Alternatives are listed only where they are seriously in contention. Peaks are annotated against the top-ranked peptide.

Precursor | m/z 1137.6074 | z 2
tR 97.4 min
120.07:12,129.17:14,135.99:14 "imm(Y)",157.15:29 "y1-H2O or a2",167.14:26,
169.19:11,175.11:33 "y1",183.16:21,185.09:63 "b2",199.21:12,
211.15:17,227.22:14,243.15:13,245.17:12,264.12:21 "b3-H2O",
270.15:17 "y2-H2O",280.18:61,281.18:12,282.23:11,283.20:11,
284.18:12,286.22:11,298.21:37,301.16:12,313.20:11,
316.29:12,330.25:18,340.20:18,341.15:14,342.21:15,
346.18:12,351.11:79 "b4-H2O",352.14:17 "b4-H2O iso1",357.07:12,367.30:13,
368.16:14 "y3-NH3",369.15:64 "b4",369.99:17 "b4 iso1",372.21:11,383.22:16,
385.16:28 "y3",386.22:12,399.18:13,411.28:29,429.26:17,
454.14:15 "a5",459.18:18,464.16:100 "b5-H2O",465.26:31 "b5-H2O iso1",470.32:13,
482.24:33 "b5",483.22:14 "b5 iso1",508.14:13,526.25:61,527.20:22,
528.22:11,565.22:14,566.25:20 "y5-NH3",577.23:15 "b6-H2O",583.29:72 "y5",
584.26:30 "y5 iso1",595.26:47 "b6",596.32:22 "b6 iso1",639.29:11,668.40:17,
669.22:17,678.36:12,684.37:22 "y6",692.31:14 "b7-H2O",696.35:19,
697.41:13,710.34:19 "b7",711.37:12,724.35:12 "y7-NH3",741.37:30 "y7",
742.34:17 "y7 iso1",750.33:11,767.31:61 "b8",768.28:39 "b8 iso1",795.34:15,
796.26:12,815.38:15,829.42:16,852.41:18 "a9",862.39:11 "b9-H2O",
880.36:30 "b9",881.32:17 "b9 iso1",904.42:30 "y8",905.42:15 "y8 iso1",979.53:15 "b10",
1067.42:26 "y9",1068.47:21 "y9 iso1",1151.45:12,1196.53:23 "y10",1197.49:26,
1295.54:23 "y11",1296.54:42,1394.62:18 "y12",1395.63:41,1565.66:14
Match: (+26)-ASPSLLDGIVVEYYGTPTPLR (good)
Monoisotopic mass: 2273.1943 Da | Bond coverage: 16 of 20 | Neutral mass: 2273.200 Da

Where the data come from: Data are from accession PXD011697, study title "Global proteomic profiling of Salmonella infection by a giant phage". The sample derives from Salmonella phage SPN3US. Sample details: material: cells; medium: M9CA medium with glucose. Proteins were proteolysed with trypsin. Instrument | Orbitrap Fusion Lumos. Expect fragment mass errors of up to 0.5 m/z.